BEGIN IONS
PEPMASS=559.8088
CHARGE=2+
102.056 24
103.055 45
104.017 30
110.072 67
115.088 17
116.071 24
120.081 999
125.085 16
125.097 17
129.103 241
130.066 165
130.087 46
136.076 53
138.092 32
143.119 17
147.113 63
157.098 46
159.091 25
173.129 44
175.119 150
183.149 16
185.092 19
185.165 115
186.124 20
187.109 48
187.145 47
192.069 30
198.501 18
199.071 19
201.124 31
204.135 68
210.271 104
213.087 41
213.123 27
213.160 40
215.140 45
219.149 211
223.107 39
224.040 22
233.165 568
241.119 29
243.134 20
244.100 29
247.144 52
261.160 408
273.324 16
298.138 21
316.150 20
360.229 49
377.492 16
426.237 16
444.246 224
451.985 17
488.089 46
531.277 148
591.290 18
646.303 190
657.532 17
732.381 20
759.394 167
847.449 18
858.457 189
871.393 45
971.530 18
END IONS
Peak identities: Imm-F at 120.081; y1-18 at 129.103; y1-17 at 130.087; y1 at 147.113; int. SP-28 at 157.098; int. SP at 185.092; int. LV-28 at 185.165; y2-18 at 186.124; y2-17 at 187.109; y2 at 204.135; int. PE[+14.0157]-28 at 213.123; int. LV at 213.160; int. PE[+14.0157]-18 at 223.107; a2 at 233.165; int. PE[+14.0157] at 241.119; b2 at 261.160; int. PE[+14.0157]G at 298.138; int. IDS at 316.150; b3 at 360.229; y4-18 at 426.237; y4 at 444.246; y5 at 531.277; y6 at 646.303; y7 at 759.394; y8 at 858.457; y9 at 971.530
Assignment: FLVIDSPE[+14.0157]GK - 0.85
PTMs: methylation on E8
Molecular formula: C52H83N11O16
Calculated monoisotopic mass: 1117.6019 Da
Explained intensity: 70%
Backbone bonds with an ion: 8 of 9
Source protein: Putative NAD(P)H nitroreductase YdgI (ydgI, P96707)
Species: Bacillus subtilis
Precursor neutral mass: 1117.603 Da
Stretches of unproven order: P7-E8

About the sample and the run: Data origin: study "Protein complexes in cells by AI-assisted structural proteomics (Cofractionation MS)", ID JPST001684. The sample was prepared from Bacillus subtilis subsp. subtilis str. 168. Experimental condition: strain: 168. Digestion: trypsin. The instrument used was Q Exactive.